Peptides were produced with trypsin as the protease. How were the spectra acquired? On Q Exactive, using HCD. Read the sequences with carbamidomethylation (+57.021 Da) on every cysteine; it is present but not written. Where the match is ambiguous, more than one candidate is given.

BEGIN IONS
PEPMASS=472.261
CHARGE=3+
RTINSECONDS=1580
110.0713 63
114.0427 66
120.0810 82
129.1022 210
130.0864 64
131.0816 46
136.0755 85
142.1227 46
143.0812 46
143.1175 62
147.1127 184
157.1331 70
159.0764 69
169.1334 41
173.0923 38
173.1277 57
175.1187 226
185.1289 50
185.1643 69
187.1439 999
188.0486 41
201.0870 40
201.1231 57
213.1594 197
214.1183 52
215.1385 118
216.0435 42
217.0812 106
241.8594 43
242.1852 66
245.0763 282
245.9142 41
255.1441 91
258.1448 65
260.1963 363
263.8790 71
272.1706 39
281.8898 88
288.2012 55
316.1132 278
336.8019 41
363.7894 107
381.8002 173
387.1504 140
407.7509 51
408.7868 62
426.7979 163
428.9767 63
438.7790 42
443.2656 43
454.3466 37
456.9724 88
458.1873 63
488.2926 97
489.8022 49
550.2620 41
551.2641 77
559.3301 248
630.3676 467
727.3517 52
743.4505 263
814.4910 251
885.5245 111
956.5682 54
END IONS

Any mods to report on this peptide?
Modifications to report: none.

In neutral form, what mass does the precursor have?
The neutral mass is 1413.761 Da, from (m/z − 1.00728) × 3.

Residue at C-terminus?
Arginine, R.

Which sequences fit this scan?
1) TLDEAAALAAANKR: 0.99

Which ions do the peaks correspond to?
175.12 → y1+
488.29 → y4+
559.33 → y5+
630.37 → y6+
743.45 → y7+
814.49 → y8+
407.75 → y8++
885.52 → y9+
443.27 → y9++
956.57 → y10+
215.14 → b2+
187.14 → a2+
214.12 → internal AAA
316.11 → internal DEA
387.15 → internal DEAA

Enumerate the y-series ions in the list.
y1, y4, y5, y6, y7, y8, y9 and y10.

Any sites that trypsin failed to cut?
1 skipped, after K13.